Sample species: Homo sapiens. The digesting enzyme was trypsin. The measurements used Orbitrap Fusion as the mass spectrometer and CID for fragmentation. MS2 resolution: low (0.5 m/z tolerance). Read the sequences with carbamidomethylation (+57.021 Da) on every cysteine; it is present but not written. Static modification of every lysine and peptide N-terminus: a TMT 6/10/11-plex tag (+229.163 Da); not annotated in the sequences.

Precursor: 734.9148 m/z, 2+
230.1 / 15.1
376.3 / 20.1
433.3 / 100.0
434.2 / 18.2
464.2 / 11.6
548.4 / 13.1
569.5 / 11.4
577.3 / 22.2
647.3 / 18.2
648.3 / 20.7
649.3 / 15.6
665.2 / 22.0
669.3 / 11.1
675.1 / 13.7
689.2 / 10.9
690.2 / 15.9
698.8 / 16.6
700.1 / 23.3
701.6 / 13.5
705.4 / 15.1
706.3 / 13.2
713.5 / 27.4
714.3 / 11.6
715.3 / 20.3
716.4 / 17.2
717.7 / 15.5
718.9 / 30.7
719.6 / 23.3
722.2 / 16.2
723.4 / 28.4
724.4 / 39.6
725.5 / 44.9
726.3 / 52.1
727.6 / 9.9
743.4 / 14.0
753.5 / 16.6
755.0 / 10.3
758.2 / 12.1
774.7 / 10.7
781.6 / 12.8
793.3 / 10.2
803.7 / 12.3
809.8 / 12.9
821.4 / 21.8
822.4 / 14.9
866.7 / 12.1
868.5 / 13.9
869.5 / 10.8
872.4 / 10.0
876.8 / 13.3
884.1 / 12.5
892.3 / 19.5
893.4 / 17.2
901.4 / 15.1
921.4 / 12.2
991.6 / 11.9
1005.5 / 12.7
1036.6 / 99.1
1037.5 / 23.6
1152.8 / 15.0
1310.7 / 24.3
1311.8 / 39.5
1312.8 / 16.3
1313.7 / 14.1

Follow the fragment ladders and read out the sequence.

The precursor at m/z 734.9148, charge 2+, has a neutral mass of 1467.815 Da.

Start at 19.018 (water plus a proton) and follow the y series from the C-terminus:
y1 376.3: +357.3 = K(+229.16)
y2 433.3: +57.0 = G
y3 548.4: +115.1 = D
y5 821.4: +273.0 = maybe C(+57.02) + L/I, or S + W; order not shown
y6 892.3: +70.9 = A
y7 1005.5: +113.2 = L/I
y8 1152.8: +147.3 = F
From the last y ion to the whole peptide (MH+): 316.0 = S with the terminal +229.16

Reading the b ions from the N-terminus, with a proton (1.007) as the start:
b2 464.2: +463.2 = maybe A + Y, or F + S, or H + P, or M(+15.99) + S, after taking off the terminal +229.16; order not shown
b3 577.3: +113.1 = L/I
b4 648.3: +71.0 = A
b6 921.4: +273.1 = maybe C(+57.02) + L/I, or S + W; order not shown
b7 1036.6: +115.2 = D
How far from the last b ion to MH+ minus water? 414.2 = maybe G + K(+229.16); order not shown

These steps get as far as SFLA{273.1}DGK, leaving the gaps open. Leu and Ile weigh the same, so both are written L.

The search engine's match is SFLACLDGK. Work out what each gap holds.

Gap 273.1 -> C[Carbamidomethyl]L (273.115)
Calculated mass 1467.816 Da; observed 1467.815 Da.

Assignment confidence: 99%
Peak labels: 433.3 y2; 1036.6 b7; 726.3 precursor-18^2; 1037.5 b7 13C; 577.3 b3; 821.4 y5; 648.3 b4; 376.3 y1; 892.3 y6; 434.2 y2 13C; 1152.8 y8; 822.4 y5 13C; 548.4 y3; 1005.5 y7; 921.4 b6; 464.2 b2